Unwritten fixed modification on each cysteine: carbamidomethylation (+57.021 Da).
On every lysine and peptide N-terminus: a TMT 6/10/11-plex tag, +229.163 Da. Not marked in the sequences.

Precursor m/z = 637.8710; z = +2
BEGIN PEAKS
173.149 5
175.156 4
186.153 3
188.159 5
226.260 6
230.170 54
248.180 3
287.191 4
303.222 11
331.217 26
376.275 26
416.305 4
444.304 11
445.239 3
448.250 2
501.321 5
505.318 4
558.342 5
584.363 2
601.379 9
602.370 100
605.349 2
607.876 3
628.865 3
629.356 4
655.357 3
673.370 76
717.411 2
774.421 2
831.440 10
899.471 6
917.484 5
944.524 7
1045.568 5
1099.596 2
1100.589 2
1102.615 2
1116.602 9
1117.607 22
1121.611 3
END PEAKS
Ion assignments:
y1+ +K	376.275
y2+ +E	505.318
y3+ +P	602.370
y5+ +GD	774.421
y6+ +G	831.440
y7+ +L	944.524
b1+ +T	331.217
b2+ +L	444.304
b3+ +G	501.321
b4+ +G	558.342
b5+ +D	673.370
b7+ +PE	899.471
y3-H2O+	584.363
b5-H2O+	655.357
a1+	303.222
a2+	416.305
parent-H2O++	628.865
parent-NH3++	629.356
intact tag	230.170
Top candidate: TLGGDPEK (0.99)
Error: -0.7 ppm | Bonds covered: 7 of 7 | Source protein: Iron-responsive element-binding protein 2 (IREB2, P48200) | Observed mass: 1273.727 Da | Residues the ladder does not order: none

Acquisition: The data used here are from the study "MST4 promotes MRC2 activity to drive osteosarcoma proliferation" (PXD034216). Material from Homo sapiens was analysed. Recorded for this sample: strain: SaOS-2; material: osteosarcoma cells; tmt mix: MST4 overexpression and empty vector control, three replicates each. The digesting enzyme was trypsin. Fragmentation by HCD; spectra measured on Orbitrap Fusion.